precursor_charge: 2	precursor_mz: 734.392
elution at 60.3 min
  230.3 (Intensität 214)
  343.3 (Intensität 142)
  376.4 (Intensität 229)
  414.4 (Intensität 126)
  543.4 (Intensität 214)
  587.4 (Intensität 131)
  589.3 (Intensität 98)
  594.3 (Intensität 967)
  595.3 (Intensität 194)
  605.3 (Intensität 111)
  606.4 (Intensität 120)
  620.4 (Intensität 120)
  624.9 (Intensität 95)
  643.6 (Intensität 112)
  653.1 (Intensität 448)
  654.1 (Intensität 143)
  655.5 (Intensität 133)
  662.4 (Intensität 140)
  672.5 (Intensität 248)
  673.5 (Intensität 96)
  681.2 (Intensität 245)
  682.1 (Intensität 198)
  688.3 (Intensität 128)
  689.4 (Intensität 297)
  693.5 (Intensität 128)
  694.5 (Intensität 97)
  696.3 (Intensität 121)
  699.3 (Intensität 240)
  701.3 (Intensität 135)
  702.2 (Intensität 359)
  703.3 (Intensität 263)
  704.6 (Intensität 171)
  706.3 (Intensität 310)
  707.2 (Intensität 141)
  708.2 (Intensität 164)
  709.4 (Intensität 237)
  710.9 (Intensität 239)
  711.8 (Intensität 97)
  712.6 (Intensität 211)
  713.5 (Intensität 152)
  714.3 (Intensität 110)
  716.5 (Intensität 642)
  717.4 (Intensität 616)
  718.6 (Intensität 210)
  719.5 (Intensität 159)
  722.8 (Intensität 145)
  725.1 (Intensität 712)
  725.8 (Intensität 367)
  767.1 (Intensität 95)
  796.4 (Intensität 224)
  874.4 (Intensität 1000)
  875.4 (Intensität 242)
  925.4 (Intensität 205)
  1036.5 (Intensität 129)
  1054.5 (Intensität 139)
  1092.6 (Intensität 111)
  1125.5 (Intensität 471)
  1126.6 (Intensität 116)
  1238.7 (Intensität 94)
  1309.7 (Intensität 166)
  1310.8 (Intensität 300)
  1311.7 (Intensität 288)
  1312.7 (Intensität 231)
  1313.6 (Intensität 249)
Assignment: [TMT6plex]-LAEESDSMK[TMT6plex] (secure, 99%)
Modifications: a TMT 6/10/11-plex tag on the N-terminus and a TMT 6/10/11-plex tag on K9; Formula: C56[13C]8H108N12[15N]2O22S; Bonds covered: 7 of 8; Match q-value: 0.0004; Source protein: Arsenite methyltransferase (AS3MT, Q9HBK9); Residues: 349-357; Measured neutral mass: 1466.769 Da; Stretches of unproven order: S7-M8
Explained peaks: [(343.3, "b1"), (376.4, "y1"), (414.4, "b2"), (543.4, "b3"), (594.3, "y3"), (595.3, "y3+i"), (672.5, "b4"), (673.5, "b4+i"), (709.4, "y4"), (725.1, "parent-H2O^2"), (796.4, "y5"), (874.4, "b6"), (875.4, "b6+i"), (925.4, "y6"), (1036.5, "y7-H2O"), (1054.5, "y7"), (1092.6, "b8"), (1125.5, "y8"), (1126.6, "y8+i")]

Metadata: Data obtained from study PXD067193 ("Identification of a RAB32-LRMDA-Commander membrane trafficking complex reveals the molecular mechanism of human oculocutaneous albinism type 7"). Origin (species): Homo sapiens. Sample details: material: GFP-trap pulldown from cultured cells; treatment: GFP-trap pull-down; method: TMT 10plex, high-pH fractionated, SPS-MS3, Proteome Discoverer result file. The protease used was trypsin. Fragmentation by CID. Fragments were measured at unit resolution, so match them within 0.5 m/z.